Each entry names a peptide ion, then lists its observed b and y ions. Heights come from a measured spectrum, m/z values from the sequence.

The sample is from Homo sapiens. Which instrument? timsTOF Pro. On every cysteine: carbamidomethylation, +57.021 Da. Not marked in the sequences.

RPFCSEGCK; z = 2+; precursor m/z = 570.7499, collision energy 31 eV
(307.143,50) "y(2)", (364.165,33) "y(3)", (401.230,32) "b(3)"
(493.208,54) "y(4)", (561.260,76) "b(4)", (580.240,27) "y(5)"
(648.292,52) "b(5)", (740.270,38) "y(6)", (777.335,61) "b(6)"
(834.356,100) "b(7)", (984.391,8) "y(8)", (994.387,18) "b(8)"

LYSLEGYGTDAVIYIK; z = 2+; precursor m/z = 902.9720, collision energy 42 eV
(260.197,51) "y(2)", (277.155,43) "b(2)", (364.187,80) "b(3)"
(423.260,100) "y(3)", (477.271,49) "b(4)", (536.344,67) "y(4)"
(606.313,40) "b(5)", (635.413,78) "y(5)", (663.335,30) "b(6)"
(706.450,39) "y(6)", (821.477,33) "y(7)", (826.398,52) "b(7)"
(922.524,41) "y(8)", (979.546,58) "y(9)", (1142.609,28) "y(10)"
(1199.631,40) "y(11)", (1269.600,13) "b(12)", (1328.673,37) "y(12)"
(1382.684,13) "b(13)", (1441.757,15) "y(13)", (1528.789,6) "y(14)"

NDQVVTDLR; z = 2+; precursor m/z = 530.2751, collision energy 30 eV
(230.077,25) "b(2)", (288.203,69) "y(2)", (358.136,62) "b(3)"
(403.230,8) "y(3)", (457.204,37) "b(4)", (504.278,100) "y(4)"
(603.346,94) "y(5)", (657.320,12) "b(6)", (702.414,85) "y(6)"
(830.473,38) "y(7)", (945.500,21) "y(8)"

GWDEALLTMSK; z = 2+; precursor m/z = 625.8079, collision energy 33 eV
(234.145,31) "y(2)", (244.108,83) "b(2)", (359.135,36) "b(3)"
(365.185,45) "y(3)", (466.233,29) "y(4)", (488.178,17) "b(4)"
(559.215,54) "b(5)", (579.317,38) "y(5)", (672.299,29) "b(6)"
(692.401,100) "y(6)", (763.438,38) "y(7)", (785.383,26) "b(7)"
(892.481,9) "y(8)", (1007.508,37) "y(9)"

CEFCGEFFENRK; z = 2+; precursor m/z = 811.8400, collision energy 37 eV
(290.081,100) "b(2)", (303.214,46) "y(2)", (417.257,60) "y(3)"
(437.149,98) "b(3)", (546.299,90) "y(4)", (597.180,54) "b(4)"
(654.201,25) "b(5)", (693.368,70) "y(5)", (783.244,22) "b(6)"
(840.436,49) "y(6)", (930.312,22) "b(7)", (969.479,22) "y(7)"
(1026.500,60) "y(8)", (1077.380,23) "b(8)", (1186.531,33) "y(9)"
(1206.423,33) "b(9)", (1333.599,26) "y(10)", (1462.642,13) "y(11)"
(1476.567,22) "b(11)"

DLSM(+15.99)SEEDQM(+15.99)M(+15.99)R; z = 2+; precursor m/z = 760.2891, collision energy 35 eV
(463.186,79) "b(4)", (469.190,56) "y(3)", (550.218,65) "b(5)"
(597.248,55) "y(4)", (679.260,36) "b(6)", (712.275,67) "y(5)"
(808.303,41) "b(7)", (841.318,100) "y(6)", (923.330,70) "b(8)"
(1057.392,39) "y(8)", (1198.424,68) "b(10)", (1204.428,80) "y(9)"

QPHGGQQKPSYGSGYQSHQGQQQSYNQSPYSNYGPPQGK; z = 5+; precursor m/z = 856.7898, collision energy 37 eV
(429.246,25) "y(4)", (526.298,65) "y(5)", (583.320,100) "y(6)"
(604.291,49) "y(11)++", (604.794,75) "b(11)++", (647.807,26) "y(12)++"
(733.338,42) "b(7)", (746.383,71) "y(7)", (860.426,26) "y(8)"
(861.433,29) "b(8)", (947.458,41) "y(9)", (1110.521,36) "y(10)"
(1207.574,54) "y(11)", (1208.581,43) "b(11)", (1294.606,18) "y(12)"